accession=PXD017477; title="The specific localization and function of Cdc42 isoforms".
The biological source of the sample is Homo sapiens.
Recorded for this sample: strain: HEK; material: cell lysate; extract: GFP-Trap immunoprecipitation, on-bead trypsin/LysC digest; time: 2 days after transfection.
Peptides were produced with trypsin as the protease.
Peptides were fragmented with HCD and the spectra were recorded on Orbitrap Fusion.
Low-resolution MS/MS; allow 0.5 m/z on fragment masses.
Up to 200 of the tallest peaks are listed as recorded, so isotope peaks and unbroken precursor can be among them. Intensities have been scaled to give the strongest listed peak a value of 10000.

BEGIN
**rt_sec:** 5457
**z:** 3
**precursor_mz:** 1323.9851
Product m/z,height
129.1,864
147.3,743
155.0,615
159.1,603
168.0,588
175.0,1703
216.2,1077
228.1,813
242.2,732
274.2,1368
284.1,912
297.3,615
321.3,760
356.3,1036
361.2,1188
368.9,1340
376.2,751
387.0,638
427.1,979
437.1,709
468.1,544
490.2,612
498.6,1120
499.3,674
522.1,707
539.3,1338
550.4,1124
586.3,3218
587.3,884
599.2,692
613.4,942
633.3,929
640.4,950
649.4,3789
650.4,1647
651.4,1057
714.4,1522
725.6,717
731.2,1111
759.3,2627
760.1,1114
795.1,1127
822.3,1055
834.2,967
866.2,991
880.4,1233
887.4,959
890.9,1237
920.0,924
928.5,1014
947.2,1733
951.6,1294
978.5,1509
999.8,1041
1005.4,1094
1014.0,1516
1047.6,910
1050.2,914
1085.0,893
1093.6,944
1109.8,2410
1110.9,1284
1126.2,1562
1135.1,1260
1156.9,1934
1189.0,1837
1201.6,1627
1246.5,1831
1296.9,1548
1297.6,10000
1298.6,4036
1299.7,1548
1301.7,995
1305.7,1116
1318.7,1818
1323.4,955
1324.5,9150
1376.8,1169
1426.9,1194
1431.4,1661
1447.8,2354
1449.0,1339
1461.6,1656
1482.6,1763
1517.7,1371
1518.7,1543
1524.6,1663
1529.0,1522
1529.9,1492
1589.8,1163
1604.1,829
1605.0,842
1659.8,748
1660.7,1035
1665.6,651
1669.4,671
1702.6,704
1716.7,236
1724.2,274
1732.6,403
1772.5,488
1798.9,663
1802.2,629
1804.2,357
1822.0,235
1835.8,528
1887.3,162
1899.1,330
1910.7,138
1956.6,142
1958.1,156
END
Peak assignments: 159.1 imm W; 175.0 y1; 274.2 y2; 284.1 b3-H2O; 361.2 y3; 633.3 b5-H2O; 649.4 y11++; 759.3 y6; 760.1 y6 isotope; 795.1 y14++; 887.4 y7; 978.5 b19++ or a8; 1014.0 b20++; 1085.0 b22++; 1297.6 y11; 1298.6 y11 isotope; 1376.8 b29-H2O++; 1482.6 y31++; 1517.7 y13; 1518.7 y13 isotope; 1604.1 y33++; 1659.8 y15; 1660.7 y34++
Hits:
1. LTSWYLNQAGGDLGHLASAAAAAAAAGYPGQQQNFHSVR: 0.90
Calculated monoisotopic mass: 3968.9306 Da | Mass error: +0.7 ppm | Backbone bonds with an ion: 14 of 38 | Protein's organism: Homo sapiens | Precursor neutral mass: 3968.933 Da